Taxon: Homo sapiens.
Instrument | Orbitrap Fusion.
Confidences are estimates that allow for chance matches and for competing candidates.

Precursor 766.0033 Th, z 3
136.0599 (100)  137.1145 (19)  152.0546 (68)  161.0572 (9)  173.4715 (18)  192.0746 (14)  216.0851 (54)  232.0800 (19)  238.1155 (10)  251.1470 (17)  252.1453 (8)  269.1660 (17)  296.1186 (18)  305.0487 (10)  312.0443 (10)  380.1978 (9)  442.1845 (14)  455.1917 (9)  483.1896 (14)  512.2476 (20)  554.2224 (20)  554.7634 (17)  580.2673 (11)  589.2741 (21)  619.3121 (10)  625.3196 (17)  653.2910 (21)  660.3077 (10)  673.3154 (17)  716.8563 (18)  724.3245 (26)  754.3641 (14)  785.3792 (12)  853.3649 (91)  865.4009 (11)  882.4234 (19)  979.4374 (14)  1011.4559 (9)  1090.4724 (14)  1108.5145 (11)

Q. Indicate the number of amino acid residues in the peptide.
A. It contains 22 residues.

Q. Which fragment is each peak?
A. b10 at 853.3649, b9 at 724.3245, y10-H3PO4++ at 589.2741, b8 at 653.2910, y4 at 512.2476, b7 at 554.2224, y7 at 882.4234, y1-H2O at 137.1145, y9++ at 554.7634, y12-H3PO4++ at 673.3154, y5 at 625.3196, y2 at 269.1660, b6 at 483.1896, b13-H3PO4 at 1090.4724, y6 at 754.3641, y9 at 1108.5145, y7-NH3 at 865.4009, y8 at 1011.4559, y3-NH3 at 380.1978, a6 at 455.1917

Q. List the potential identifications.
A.
* SGGSGHAVAEPAS[+79.9663]PEQELDQNK[+8.0142] (very high)

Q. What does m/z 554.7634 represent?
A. Identity of m/z 554.7634: y9++ - the last 9 residues (PEQELDQNK), charge 2+.

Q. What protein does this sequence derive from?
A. Proliferation marker protein Ki-67 (MKI67, P46013), residues 296 to 317.

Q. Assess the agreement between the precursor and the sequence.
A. The calculated m/z comes out at 766.0038, for an error of -0.7 ppm.